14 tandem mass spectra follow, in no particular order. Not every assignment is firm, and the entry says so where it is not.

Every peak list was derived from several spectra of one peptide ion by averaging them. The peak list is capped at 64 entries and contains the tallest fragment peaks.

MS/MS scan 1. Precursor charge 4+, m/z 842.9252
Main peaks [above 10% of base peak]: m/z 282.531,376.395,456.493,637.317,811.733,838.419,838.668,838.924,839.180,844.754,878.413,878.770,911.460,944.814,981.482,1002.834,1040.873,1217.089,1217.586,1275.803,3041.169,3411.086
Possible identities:
* YSLSSVVTVPSSSLGTQTYIC(cam)NVNHKPSNTK | low, 60%
Assignments:
637.317,b6
811.733,y22^3
838.419,y14^2
838.668,precursor-NH3^4
838.924,precursor-NH3^4 isotope
839.180,precursor-NH3^4 2nd isotope
844.754,y23^3
911.460,y25^3
981.482,y17^2
1217.089,y22^2

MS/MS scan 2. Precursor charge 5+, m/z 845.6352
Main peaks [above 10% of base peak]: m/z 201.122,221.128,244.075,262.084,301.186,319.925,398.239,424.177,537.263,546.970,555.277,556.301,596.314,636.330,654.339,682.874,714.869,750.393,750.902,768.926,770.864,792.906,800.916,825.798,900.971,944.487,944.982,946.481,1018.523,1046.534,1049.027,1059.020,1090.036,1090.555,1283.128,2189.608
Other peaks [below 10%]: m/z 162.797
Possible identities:
* ESGPALVKPTQTLTLTC(cam)TFSGFSLSTAGM(ox)SVGWIRQPPGK | moderate, 70%
* ESGPALVKPTQTLTLTC(cam)TFSGFSLSTAGMSVGW(ox)IRQPPGK | very low, 20%
These differ only in where the modification sits.
Assignments for the first candidate:
201.122,int. SL
244.075,int. TC(cam)-H2O
262.084,int. TC(cam)
301.186,y3
398.239,y4
424.177,b5-H2O
537.263,b6-H2O
555.277,b6
596.314,b12-H2O^2
636.330,b7-H2O
654.339,b7
682.874,y13-CH4SO^2
714.869,y13^2
750.393,y14^2
750.902,y14^2 isotope
768.926,b15^2
800.916,y15^2
900.971,y17^2
944.487,y18^2
944.982,y18^2 isotope
1046.534,y20^2
1090.036,y21^2
1090.555,y21^2 isotope

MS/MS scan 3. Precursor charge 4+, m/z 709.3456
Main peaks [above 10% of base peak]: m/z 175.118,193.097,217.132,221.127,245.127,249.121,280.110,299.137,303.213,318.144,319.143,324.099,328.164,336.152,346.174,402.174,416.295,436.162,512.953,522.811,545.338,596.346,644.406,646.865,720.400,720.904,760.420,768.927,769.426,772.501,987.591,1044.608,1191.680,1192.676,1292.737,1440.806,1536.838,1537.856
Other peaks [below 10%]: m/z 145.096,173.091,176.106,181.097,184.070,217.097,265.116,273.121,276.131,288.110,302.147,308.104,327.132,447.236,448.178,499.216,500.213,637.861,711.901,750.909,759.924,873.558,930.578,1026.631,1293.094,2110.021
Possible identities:
* ATYYC(cam)FQGSGYPFTFGGGTKVEIKR | very high, 99%
Assignments:
145.096,a2
173.091,b2
175.118,y1
217.132,int. PF-CO
221.127,int. FT-CO
245.127,int. PF
249.121,int. FT
265.116,int. TY
273.121,int. QGS
276.131,int. FQ
280.110,int. C(cam)F-CO
299.137,int. YY-CO
303.213,y2
308.104,int. C(cam)F
318.144,b3-H2O
319.143,int. FGGG
324.099,int. YC(cam)
327.132,int. YY
328.164,int. PFT-H2O
336.152,b3
346.174,int. PFT
416.295,y3
436.162,int. C(cam)FQ
499.216,b4
500.213,b4 isotope
512.953,y14^3
522.811,y10^2
545.338,y4
596.346,y11^2
637.861,y12-H2O^2
644.406,y5
646.865,y12^2
720.400,y13^2
720.904,y13^2 isotope
759.924,y14-H2O^2
760.420,y14-NH3^2
768.927,y14^2
769.426,y14^2 isotope
772.501,y6
873.558,y7
930.578,y8
987.591,y9
1044.608,y10
1191.680,y11
1192.676,y11 isotope
1292.737,y12
1536.838,y14
1537.856,y14 isotope

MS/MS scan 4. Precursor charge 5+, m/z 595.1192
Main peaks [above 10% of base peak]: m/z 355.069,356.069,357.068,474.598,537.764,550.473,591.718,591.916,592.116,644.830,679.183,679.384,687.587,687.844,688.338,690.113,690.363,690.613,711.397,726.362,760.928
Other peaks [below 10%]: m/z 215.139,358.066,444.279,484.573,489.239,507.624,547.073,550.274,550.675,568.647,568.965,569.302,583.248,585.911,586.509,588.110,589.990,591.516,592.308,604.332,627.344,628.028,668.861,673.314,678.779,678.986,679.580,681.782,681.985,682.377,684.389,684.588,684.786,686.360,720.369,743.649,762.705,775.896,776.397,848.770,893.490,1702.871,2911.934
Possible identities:
* TISKAKGQPREPQVYTLPPSREEMTK | high, 90%
Assignments:
215.139,b2
474.598,b13^3
484.573,y12^3
489.239,y8^2
507.624,b14^3
537.764,y9^2
591.516,precursor-H2O^5
591.718,precursor-NH3^5
591.916,precursor-NH3^5 isotope
592.116,precursor-NH3^5 2nd isotope
592.308,precursor-NH3^5 3rd isotope
644.830,y11^2
711.397,b13^2
726.362,y12^2
743.649,precursor^4
760.928,b14^2
775.896,y13^2
776.397,y13^2 isotope

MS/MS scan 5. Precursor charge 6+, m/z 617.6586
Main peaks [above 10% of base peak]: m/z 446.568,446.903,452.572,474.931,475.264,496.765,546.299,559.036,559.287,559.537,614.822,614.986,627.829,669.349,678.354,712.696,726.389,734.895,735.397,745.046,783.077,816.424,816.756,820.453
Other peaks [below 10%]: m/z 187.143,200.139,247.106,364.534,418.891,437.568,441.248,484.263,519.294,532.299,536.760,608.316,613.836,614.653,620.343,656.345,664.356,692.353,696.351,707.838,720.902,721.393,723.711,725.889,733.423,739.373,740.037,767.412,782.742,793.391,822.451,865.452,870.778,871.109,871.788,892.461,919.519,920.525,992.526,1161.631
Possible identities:
* AKGQPREPQVYTLPPSREEM(ox)TKNQVSLTC(cam)LVK | moderate, 80%
* AKGQPREPQVYTLP(ox)PSREEMTKNQVSLTC(cam)LVK | very low, 5%
* AKGQPREPQVYTLPP(ox)SREEMTKNQVSLTC(cam)LVK | very low, 5%
These differ only in where the modification sits.
Assignments for the first candidate:
200.139,b2
364.534,b10^3
418.891,b11^3
452.572,b12^3
496.765,b9^2
519.294,y4
546.299,b10^2
608.316,int. PREPQ
614.653,precursor-H2O^6
614.822,precursor-NH3^6
614.986,precursor-NH3^6 isotope
620.343,y5
627.829,b11^2
669.349,b12-H2O^2
678.354,b12^2
712.696,y18^3
725.889,b13-H2O^2
726.389,b13-NH3^2
733.423,y6
734.895,b13^2
735.397,b13^2 isotope
745.046,y19^3
767.412,b7
782.742,y20^3
816.424,y21^3
816.756,y21^3 isotope
820.453,y7
870.778,y22^3
919.519,y8
920.525,y8 isotope
992.526,b9
1161.631,y10

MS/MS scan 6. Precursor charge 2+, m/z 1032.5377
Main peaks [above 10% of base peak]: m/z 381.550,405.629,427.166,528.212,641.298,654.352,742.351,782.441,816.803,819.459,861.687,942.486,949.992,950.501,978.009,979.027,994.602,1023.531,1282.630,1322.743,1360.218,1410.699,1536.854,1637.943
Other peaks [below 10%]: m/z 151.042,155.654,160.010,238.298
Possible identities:
* ESGPALVKPTQTLTLTC(cam)TF | high, 90%
Assignments:
427.166,y3
528.212,y4
641.298,y5
654.352,b7
742.351,y6
782.441,b8
819.459,b16^2
949.992,b18^2
950.501,b18^2 isotope
1023.531,precursor-H2O^2
1282.630,y11
1322.743,b13
1410.699,y12
1536.854,b15
1637.943,b16

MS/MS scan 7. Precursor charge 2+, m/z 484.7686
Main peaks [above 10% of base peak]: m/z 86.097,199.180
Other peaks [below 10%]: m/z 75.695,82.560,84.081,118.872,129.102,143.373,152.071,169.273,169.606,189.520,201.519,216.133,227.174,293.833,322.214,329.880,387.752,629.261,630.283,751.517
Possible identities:
* LLIYDTSK(ox) | high, 90%
Assignments:
86.097,Imm-L/I
199.180,a2
227.174,b2
629.261,y5

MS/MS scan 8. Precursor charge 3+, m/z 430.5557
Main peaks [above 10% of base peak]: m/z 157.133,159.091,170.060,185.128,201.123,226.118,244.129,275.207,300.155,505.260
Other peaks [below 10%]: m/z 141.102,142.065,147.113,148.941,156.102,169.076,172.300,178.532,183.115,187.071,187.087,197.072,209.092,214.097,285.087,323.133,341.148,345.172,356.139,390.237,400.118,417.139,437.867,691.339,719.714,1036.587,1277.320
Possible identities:
* LADIWWDDKK | very high, 99%
Assignments:
147.113,y1
157.133,a2
159.091,Imm-W
185.128,b2
187.071,int. AD
244.129,y4-H2O^2
275.207,y2
300.155,b3
390.237,y3
417.139,int. WDD
505.260,y4
691.339,y5

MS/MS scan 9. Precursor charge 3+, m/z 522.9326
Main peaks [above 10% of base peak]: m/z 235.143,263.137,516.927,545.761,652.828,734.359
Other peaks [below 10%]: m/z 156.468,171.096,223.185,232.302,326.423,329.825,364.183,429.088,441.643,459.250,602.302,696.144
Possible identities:
* VYTLPPSREEM(ox)TK | moderate, 75%
* VYTLP(ox)PSREEMTK | very low, 5%
* VYTLPP(ox)SREEMTK | very low, 5%
These differ only in where the modification sits.
Assignments for the first candidate:
235.143,a2
263.137,b2
364.183,b3
516.927,precursor-H2O^3
545.761,y9^2
602.302,y10^2
652.828,y11^2
734.359,y12^2

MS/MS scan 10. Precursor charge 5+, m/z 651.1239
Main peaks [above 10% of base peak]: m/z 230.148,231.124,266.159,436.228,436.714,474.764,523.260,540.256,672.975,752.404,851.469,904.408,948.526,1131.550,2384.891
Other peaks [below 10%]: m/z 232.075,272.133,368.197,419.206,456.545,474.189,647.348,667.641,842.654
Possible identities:
* ADYEKHKVYAC(cam)EVTHQGLSSPVTKSFNR | high, 90%
Assignments:
230.148,int. TK
232.075,int. AC(cam)
266.159,int. KH
272.133,y2-NH3
419.206,y3-NH3
436.228,y3
436.714,b7^2
474.764,y8^2
523.260,y4
672.975,b17^3
752.404,y6
851.469,y7
948.526,y8

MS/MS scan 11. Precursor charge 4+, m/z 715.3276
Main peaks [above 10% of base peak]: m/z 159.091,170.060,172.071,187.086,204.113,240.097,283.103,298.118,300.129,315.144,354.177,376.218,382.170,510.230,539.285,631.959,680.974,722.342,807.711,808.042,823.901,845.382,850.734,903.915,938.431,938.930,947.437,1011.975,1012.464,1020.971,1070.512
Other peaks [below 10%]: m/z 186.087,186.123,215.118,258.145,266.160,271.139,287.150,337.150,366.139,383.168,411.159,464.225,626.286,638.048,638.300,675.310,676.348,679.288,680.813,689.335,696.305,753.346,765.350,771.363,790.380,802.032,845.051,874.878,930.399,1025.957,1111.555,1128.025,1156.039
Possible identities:
* WQQGNVFSC(cam)SVM(cam)HEALHNHYTQK | high, 90%
Assignments:
159.091,Imm-W
258.145,y2-NH3
271.139,int. GNV
287.150,a2
298.118,b2-NH3
300.129,int. QGN
315.144,b2
376.218,y3
464.225,y7^2
539.285,y4
676.348,y5
680.813,y11-NH3^2
689.335,y11^2
696.305,b6-NH3
790.380,y6
823.901,y13-H2O^2
930.399,b8-NH3
947.437,b8
1025.957,b17-H2O^2
1111.555,y9

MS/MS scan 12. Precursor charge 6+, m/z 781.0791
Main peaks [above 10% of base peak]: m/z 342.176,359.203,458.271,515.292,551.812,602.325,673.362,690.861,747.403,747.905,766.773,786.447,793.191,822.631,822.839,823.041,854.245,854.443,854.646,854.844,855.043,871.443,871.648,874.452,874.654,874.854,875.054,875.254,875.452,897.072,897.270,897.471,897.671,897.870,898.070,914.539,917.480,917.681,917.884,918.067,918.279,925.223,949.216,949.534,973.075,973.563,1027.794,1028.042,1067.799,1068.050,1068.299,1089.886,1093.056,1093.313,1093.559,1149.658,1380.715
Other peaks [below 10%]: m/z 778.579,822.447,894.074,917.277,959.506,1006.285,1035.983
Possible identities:
* VTITC(cam)SASSRVGYMHWYQQKPGKAPKLLIYDTSKLASGVPSR | high, 90%
Assignments:
342.176,y3-NH3
359.203,y3
458.271,y4
515.292,y5
551.812,y11^2
602.325,y6
673.362,y7
690.861,y13^2
747.403,y14^2
747.905,y14^2 isotope
766.773,y22^3
786.447,y8
914.539,y9
1149.658,y22^2
1380.715,y13

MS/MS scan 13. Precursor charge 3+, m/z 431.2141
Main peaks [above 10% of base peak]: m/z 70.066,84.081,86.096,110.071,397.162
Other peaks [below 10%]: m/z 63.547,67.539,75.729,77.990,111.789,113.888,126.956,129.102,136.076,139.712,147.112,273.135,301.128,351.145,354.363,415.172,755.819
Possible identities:
* HYNPSLK(hex)DR | high, 90%
Assignments:
70.066,Imm-P
86.096,Imm-L/I
110.071,Imm-H
136.076,Imm-Y
273.135,a2
301.128,b2
397.162,b3-H2O
415.172,b3

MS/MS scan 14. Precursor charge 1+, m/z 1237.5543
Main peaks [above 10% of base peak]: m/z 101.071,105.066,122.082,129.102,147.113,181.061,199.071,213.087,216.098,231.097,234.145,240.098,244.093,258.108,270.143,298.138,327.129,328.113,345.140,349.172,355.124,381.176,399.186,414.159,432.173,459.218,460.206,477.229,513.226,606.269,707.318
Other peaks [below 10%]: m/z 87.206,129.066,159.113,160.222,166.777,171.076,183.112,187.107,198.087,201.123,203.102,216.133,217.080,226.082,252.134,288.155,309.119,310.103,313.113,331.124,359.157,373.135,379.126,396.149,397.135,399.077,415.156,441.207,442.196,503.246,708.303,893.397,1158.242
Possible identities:
* SQESVTEQDSK | very high, 99%
Assignments:
101.071,Imm-Q
129.102,y1-H2O
147.113,y1
216.098,b2
216.133,y2-H2O
234.145,y2
270.143,int. SVT-H2O
288.155,int. SVT
313.113,int. QDS-H2O
331.124,int. QDS
345.140,b3
349.172,y3
355.124,int. EQD-H2O
359.157,int. TEQ
373.135,int. EQD
432.173,b4
459.218,y4-H2O
477.229,y4
513.226,b5-H2O
606.269,y5
707.318,y6

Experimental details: Fragmentation: HCD.